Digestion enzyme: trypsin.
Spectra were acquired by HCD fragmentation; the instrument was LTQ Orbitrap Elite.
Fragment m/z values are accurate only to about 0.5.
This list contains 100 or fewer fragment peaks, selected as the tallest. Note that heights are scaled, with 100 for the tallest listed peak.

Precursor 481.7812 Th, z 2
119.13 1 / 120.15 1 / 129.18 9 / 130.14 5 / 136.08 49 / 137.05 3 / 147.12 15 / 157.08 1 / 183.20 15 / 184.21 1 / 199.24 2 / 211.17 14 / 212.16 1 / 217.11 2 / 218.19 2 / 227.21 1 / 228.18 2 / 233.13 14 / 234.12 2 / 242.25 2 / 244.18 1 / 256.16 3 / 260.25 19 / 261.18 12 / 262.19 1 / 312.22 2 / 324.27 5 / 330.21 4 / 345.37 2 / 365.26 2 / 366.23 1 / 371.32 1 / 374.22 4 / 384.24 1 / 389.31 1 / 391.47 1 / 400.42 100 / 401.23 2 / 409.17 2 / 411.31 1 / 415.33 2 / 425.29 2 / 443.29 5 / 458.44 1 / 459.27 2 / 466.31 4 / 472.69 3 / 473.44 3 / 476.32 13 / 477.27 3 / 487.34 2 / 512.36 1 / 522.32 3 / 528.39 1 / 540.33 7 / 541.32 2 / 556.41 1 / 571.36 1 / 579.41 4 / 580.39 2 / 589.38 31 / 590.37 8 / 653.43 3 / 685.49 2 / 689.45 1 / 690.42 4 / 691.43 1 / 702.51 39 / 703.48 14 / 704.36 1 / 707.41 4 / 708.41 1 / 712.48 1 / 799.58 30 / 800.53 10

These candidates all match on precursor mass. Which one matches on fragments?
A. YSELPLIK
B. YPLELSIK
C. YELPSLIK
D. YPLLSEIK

The answer is D. Series b and y, matched ions: 7 for A, 9 for B, 6 for C and 11 for D.

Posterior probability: 99%
Identified fragments: y1 147.12, y2 260.25, y4 476.32, y5 589.38, y6 702.51, y7 799.58, y7(2+) 400.42, b2 261.18, b3 374.22, y1-H2O 129.18, a2 233.13, y4 M+1 477.27, y5 M+1 590.37, y7 M+1 800.53